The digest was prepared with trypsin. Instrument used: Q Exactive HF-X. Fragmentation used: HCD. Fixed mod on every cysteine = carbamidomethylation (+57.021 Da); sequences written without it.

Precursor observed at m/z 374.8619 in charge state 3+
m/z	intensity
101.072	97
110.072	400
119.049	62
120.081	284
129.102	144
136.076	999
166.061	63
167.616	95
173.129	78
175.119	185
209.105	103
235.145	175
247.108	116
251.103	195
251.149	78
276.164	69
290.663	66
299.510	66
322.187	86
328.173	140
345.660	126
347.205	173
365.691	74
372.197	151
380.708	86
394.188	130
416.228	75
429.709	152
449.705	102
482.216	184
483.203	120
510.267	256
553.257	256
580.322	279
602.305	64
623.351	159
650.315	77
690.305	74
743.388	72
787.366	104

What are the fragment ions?
175.12	y1+ +R
276.16	y2+ +T
347.21	y3+ +A
510.27	y4+ +Y
623.35	y5+ +I
380.71	y6++ +H
416.23	y7++ +A
743.39	y6-NH3+
372.20	y6-NH3++
482.22	b4-H2O+
483.20	b4-NH3+
101.07	a1+
209.11	internal AH
251.15	internal HI
322.19	internal AHI
110.07	imm(H)
136.08	imm(Y)

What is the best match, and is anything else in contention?
1) QYAHIYATR (99%)

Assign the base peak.
The peak at m/z 136.076 is imm(Y): the immonium ion of tyrosine.

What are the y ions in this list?
y1, y2, y3, y4, y5, y6 and y7.

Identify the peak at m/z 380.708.
The ion at m/z 380.708 is y6++, corresponding to the last 6 residues (HIYATR), charge 2+.

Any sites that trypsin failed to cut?
No missed cleavages.